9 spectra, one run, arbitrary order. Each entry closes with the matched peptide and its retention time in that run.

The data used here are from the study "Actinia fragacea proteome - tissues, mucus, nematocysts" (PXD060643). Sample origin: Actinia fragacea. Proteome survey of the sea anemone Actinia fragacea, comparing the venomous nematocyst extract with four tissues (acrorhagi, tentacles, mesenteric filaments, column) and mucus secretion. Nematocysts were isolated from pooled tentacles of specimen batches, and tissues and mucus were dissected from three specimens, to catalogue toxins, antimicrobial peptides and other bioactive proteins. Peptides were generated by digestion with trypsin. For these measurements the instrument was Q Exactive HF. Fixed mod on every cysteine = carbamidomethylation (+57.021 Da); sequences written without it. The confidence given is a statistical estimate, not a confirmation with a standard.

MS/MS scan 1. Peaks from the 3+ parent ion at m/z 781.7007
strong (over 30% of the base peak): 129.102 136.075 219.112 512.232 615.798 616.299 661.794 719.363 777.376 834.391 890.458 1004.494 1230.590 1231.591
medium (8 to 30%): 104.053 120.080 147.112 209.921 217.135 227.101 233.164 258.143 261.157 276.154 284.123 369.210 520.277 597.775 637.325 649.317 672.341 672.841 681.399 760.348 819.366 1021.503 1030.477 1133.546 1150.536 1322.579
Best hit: LKEEHYTEYEMIQEMIEK
Estimated confidence: 99%
Also possible: none in contention
Peaks accounted for:
M immonium	104.053
y1-H2O	129.102
Y immonium	136.075
y1	147.112
y2-H2O	258.143
y2	276.154
y4	520.277
b5	637.325
y5	649.317
b10++	661.794
y6-NH3	760.348
y6	777.376
y7	890.458
y8	1021.503
b8	1030.477
y9	1150.536
b10	1322.579
Retention time: 56.3 min

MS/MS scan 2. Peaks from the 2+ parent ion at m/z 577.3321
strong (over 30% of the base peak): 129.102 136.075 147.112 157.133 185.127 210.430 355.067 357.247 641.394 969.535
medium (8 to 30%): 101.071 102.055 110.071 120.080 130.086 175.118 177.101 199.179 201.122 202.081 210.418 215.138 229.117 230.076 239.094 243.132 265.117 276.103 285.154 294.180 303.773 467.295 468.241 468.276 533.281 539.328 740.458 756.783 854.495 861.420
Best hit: AIDNVGVQPLK
Estimated confidence: 99%
Also possible: none in contention
Peaks accounted for:
Q immonium	101.071
y1-H2O	129.102
y1-NH3	130.086
y1	147.112
a2	157.133
b2	185.127
internal ID-CO	201.122
internal DN-CO	202.081
internal ID	229.117
internal DN	230.076
internal GVQ	285.154
y3	357.247
y4-H2O	467.295
y4-NH3	468.276
y6	641.394
y7	740.458
y8	854.495
y9	969.535
Retention time: 34.0 min

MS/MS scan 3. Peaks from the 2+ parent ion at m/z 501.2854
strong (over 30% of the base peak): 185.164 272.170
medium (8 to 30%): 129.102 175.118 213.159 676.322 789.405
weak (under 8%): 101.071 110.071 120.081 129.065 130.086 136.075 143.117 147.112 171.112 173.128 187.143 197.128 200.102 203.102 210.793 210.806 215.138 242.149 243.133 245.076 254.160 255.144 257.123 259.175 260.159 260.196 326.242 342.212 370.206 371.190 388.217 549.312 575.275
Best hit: LVLTTSDPR
Estimated confidence: 99%
Also possible: none in contention
Peaks accounted for:
y1	175.118
a2	185.164
internal LT-CO	187.143
internal LT-H2O	197.128
internal TT	203.102
b2	213.159
internal LT	215.138
y2-H2O	254.160
y2-NH3	255.144
y2	272.170
b3	326.242
y5	575.275
y6	676.322
y7	789.405
Retention time: 26.7 min

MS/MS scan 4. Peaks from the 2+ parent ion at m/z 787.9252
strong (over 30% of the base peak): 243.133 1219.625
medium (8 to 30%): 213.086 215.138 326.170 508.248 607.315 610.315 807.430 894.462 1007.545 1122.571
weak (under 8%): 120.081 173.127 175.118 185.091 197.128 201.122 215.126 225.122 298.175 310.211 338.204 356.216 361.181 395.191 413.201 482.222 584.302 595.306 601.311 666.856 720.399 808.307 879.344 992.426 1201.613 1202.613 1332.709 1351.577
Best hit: ELIPDLSSIVFGER
Estimated confidence: 99%
Also possible: none in contention
Peaks accounted for:
F immonium	120.081
internal LS-CO	173.127
y1	175.118
internal PD-CO	185.091
internal LS	201.122
internal PD	213.086
a2	215.138
b2-H2O	225.122
b2	243.133
internal IPD	326.170
b3-H2O	338.204
b3	356.216
y3	361.181
internal PDLS	413.201
y4	508.248
y11-H2O++	601.311
y5	607.315
y11++	610.315
y12++	666.856
y6	720.399
y7	807.430
y8	894.462
y9	1007.545
y10	1122.571
y11-H2O	1201.613
y11-H2O 13C	1202.613
y11	1219.625
y12	1332.709
Retention time: 75.6 min

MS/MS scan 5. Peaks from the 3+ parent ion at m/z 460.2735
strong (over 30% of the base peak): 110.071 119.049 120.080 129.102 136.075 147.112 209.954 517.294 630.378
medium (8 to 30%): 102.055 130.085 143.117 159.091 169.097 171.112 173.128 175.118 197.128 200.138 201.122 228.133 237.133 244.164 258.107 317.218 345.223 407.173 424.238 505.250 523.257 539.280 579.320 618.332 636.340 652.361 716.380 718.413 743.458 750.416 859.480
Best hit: VHNATLLLAEGIK
Estimated confidence: 99%
Also possible: none in contention
Peaks accounted for:
E immonium	102.055
H immonium	110.071
y1-H2O	129.102
y1-NH3	130.085
y1	147.112
b2	237.133
internal AEG	258.107
y3	317.218
b5-H2O	505.250
y5	517.294
b5	523.257
b6-H2O	618.332
y6	630.378
b6	636.340
y7	743.458
Retention time: 39.7 min

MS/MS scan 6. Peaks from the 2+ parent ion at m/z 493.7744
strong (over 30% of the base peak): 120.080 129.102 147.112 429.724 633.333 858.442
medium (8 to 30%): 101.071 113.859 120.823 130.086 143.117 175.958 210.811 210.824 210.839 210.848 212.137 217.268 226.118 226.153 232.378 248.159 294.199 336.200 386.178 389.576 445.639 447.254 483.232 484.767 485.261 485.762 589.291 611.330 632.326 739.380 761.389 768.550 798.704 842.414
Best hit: KPQWAQTK
Estimated confidence: 99%
Also possible: none in contention
Peaks accounted for:
Q immonium	101.071
y1-H2O	129.102
y1-NH3	130.086
y1	147.112
internal PQ	226.118
b2	226.153
y2	248.159
b3-H2O	336.200
internal QWA	386.178
y7++	429.724
y4	447.254
internal PQWA	483.232
precursor-H2O++	484.767
precursor-NH3++	485.261
b5	611.330
y5	633.333
b6	739.380
y6	761.389
y7	858.442
Retention time: 8.6 min

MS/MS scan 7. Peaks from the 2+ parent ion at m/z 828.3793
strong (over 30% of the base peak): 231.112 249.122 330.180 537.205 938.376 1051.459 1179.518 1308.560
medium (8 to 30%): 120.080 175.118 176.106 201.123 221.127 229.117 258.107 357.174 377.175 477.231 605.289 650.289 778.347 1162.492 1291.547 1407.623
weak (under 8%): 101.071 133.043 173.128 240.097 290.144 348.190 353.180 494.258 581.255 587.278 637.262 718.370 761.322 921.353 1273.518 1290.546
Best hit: FTVEQICQLCSDR
Estimated confidence: 99%
Also possible: none in contention
Peaks accounted for:
Q immonium	101.071
F immonium	120.080
C(cam) immonium	133.043
internal TV-CO	173.128
y1	175.118
internal TV	201.123
a2	221.127
internal VE	229.117
b2-H2O	231.112
internal EQ-H2O	240.097
b2	249.122
internal EQ	258.107
y2	290.144
b3-H2O	330.180
b3	348.190
internal VEQ	357.174
y3	377.175
b4	477.231
y4	537.205
y9-H2O++	581.255
b5-H2O	587.278
b5	605.289
y5	650.289
b6	718.370
y6-NH3	761.322
y6	778.347
y7-NH3	921.353
y7	938.376
y8	1051.459
y9-NH3	1162.492
y9	1179.518
y10-H2O	1290.546
y10-H2O 13C	1291.547
y10	1308.560
y11	1407.623
Retention time: 51.8 min

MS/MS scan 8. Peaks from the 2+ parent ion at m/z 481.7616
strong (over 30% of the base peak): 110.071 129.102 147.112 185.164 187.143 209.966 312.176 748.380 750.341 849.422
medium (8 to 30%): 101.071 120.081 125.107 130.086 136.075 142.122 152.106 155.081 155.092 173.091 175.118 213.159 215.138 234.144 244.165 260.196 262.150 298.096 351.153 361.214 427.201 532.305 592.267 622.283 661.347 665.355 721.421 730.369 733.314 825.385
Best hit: LTSENSALK
Estimated confidence: 99%
Also possible: none in contention
Peaks accounted for:
y1-H2O	129.102
y1-NH3	130.086
y1	147.112
a2	187.143
b2	215.138
y2	260.196
y5	532.305
y6	661.347
y7-H2O	730.369
y7	748.380
y8	849.422
Retention time: 13.2 min

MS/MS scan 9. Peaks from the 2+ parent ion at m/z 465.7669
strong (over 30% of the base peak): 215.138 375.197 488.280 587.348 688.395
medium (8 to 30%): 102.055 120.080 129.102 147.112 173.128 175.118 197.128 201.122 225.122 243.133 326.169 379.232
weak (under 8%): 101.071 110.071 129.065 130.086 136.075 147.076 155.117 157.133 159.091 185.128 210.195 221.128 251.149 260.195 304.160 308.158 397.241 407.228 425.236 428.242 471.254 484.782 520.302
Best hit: ELTVLAER
Estimated confidence: 99%
Also possible: none in contention
Peaks accounted for:
a1	102.055
internal LA-CO	157.133
internal TV-CO	173.128
y1	175.118
internal LA	185.128
internal TV	201.122
a2	215.138
b2-H2O	225.122
b2	243.133
y2	304.160
b3-H2O	326.169
y3	375.197
b4-H2O	425.236
y4-NH3	471.254
y4	488.280
y5	587.348
y6	688.395
Retention time: 32.4 min